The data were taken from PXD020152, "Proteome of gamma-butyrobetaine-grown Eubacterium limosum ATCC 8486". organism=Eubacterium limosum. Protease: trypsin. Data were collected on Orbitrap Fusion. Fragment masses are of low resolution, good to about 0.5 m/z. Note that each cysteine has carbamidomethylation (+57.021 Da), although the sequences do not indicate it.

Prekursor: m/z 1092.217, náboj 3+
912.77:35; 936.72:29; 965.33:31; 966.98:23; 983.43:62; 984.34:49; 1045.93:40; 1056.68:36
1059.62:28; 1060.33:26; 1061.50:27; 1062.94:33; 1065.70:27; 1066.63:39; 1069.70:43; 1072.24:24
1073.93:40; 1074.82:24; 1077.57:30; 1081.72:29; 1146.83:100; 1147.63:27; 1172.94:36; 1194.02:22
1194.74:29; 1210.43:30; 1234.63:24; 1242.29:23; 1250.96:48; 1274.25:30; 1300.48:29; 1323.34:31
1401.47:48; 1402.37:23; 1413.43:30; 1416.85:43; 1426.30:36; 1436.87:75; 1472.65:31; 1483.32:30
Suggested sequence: AFLAASDVLETVESAKDFGINIDGTVSVDYK (very likely, 90%)
Calculated mass: 3273.6293 Da
Matched intensity: 39%
Protein's organism: Eubacterium limosum
Neutral mass: 3273.629 Da
Stretches of unproven order: A1-L3, S6-D7, E10-G19, N21-I22, D23-D29, Y30-K31
Ions assigned: 1146.83 -> b22^2+, 1436.87 -> y27^2+, 983.43 -> y9, 984.34 -> y9 M+1, 1250.96 -> y23^2+, 1401.47 -> y26^2+, 1472.65 -> y28^2+, 1323.34 -> y12, 1483.32 -> b29^2+, 1210.43 -> y11, 1300.48 -> y24^2+, 1194.02 -> y22^2+